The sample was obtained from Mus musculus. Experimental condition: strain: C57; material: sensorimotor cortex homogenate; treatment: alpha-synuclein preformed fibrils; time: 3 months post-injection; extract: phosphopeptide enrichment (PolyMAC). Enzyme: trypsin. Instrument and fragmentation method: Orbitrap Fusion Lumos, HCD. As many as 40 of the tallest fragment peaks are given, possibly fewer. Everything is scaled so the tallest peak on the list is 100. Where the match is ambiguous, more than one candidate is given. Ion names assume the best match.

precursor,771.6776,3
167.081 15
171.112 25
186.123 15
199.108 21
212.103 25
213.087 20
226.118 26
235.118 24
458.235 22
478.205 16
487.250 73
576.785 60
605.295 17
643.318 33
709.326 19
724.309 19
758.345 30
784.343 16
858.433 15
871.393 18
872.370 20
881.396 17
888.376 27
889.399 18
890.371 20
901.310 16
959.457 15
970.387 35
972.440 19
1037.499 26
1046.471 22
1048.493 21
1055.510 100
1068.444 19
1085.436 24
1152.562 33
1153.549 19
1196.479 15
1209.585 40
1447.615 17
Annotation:
458.235 y4
643.318 y6
758.345 y7
1055.510 y10
1152.562 y11
576.785 y11++
1209.585 y12
605.295 y12++
1037.499 y10-H2O
901.310 b7-NH3
Sequence: QLS(ph)HDQESVGPPSLDGQHSSK
Reliability: 0.50
Close rivals: QLSHDQES(ph)VGPPSLDGQHSSK (confidence 0.35)
Source protein: Rho GTPase-activating protein 21 (Arhgap21, Q6DFV3); Location: 849-869; Species: Mus musculus; Measured neutral mass: 2312.011 Da